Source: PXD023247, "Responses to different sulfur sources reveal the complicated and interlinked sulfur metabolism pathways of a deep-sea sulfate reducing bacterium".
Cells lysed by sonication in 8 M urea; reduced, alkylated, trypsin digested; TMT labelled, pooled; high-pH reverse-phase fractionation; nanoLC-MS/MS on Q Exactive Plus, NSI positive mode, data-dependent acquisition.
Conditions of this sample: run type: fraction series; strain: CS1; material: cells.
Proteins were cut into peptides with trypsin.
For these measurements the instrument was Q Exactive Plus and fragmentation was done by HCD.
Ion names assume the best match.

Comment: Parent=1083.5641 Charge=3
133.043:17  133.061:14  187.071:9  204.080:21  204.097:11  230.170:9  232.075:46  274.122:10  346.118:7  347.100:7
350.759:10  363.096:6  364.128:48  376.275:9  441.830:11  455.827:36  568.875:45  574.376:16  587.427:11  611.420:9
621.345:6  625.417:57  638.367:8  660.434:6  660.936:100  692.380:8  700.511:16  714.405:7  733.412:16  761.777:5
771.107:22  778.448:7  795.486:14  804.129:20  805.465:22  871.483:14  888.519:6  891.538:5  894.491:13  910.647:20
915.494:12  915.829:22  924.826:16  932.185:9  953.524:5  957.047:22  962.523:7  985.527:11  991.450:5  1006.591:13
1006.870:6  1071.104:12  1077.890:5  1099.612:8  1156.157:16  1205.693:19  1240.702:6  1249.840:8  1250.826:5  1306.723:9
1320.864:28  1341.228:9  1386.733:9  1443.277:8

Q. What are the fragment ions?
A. 133.061 [y1+], 204.097 [y2+], 364.128 [y3+], 587.427 [b1+], 700.511 [b2+], 350.759 [b2++], 910.647 [b4+], 455.827 [b4++], 568.875 [b6++], 625.417 [b7++], 1320.864 [b8+], 660.936 [b8++], 795.486 [b11++], 888.519 [b13++], 957.047 [b14++], 1006.591 [b15++], 1071.104 [b16++], 1099.612 [b17++], 1156.157 [b18++], 1205.693 [b19++], 1306.723 [b21++], 1386.733 [b22++], 1443.277 [b23++], 187.071 [y2-NH3+], 346.118 [y3-H2O+], 347.100 [y3-NH3+], 1240.702 [b20-NH3++], 1077.890 [p-NH3+++], 204.080 [C(cam)A-CO internal], 232.075 [C(cam)A internal], 274.122 [C(cam)I internal], 363.096 [SDC(cam) internal], 133.043 [Imm-C(cam)], 230.170 [intact tag]

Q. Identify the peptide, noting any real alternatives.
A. (tmt)-K(tmt)LPLPELAPGDEGHVEGLVSDC(cam)IC(cam)AN, 99%